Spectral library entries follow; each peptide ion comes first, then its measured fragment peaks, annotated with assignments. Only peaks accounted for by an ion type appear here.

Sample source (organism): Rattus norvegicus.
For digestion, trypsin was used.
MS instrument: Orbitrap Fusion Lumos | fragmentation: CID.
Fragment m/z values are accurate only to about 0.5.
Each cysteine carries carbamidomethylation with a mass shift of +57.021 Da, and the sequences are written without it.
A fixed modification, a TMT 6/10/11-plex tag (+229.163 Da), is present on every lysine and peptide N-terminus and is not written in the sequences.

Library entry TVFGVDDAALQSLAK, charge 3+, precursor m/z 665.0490
376.28/21 y1
377.32/2 y1 isotope
429.29/5 y2-H2O
447.28/48 y2
448.29/8 y2 isotope
560.40/8 y3
561.30/2 y3 isotope
609.87/19 b10 2+
629.40/4 y4-H2O
647.35/11 y4
673.95/5 b11 2+
708.57/31 b12-H2O 2+ or y12 2+
717.57/28 b12 2+
765.20/100 b13-H2O 2+
774.19/18 b13 2+
775.56/3 y5
809.70/54 b14 2+
1105.60/4 b9
1106.59/3 b9 isotope
P(correct): 99%

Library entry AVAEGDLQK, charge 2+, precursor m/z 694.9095
301.18/23 b1
376.25/23 y1
400.22/29 b2
504.33/22 y2
600.31/45 b4
617.39/100 y3
686.06/81 parent-H2O 2+
772.41/99 b6
773.37/10 b6 isotope
789.48/40 y5
885.39/17 b7
886.49/12 b7 isotope
918.50/16 y6
989.58/54 y7
1013.53/23 b8
1088.67/30 y8
P(correct): 99%

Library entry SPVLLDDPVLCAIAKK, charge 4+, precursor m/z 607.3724
376.29/69 y1
377.34/14 y1 isotope
402.87/55 y3 2+
486.87/100 y9 3+
513.43/17 b3
534.09/29 b8 2+
574.81/57 y6 2+ or b9-H2O 2+
583.48/27 b9 2+
626.41/31 b4
640.05/44 b10 2+
681.03/13 y8 2+
720.12/19 b11 2+
729.65/53 y9 2+
739.40/17 b5
787.06/19 y10 2+
811.91/26 b13 2+
844.74/26 y11 2+
847.67/46 b14 2+
969.55/26 b7
P(correct): 99%

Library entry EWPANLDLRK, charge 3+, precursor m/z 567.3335
323.27/100 y3 2+
376.25/10 y1
515.33/3 y2-NH3
545.28/7 b2
578.40/6 y8 2+
628.46/3 y3-NH3
671.59/15 y9 2+
713.35/2 b4
827.45/4 b5
1055.55/42 b7
1056.58/10 b7 isotope
P(correct): 99%

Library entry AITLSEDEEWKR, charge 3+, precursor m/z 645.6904
301.24/7 b1
359.88/24 y3 2+
414.22/7 b2
424.35/29 y4 2+
488.97/100 y5 2+
546.42/36 y6 2+
628.36/12 b4
639.86/29 parent-H2O 3+
701.30/8 y3-NH3
761.55/16 y10 2+
817.84/18 y11 2+
844.64/19 b6
845.46/7 b6 isotope
880.85/18 b11 2+
959.49/32 b7
960.51/17 b7 isotope
1088.63/11 b8
1217.62/9 b9
P(correct): 99%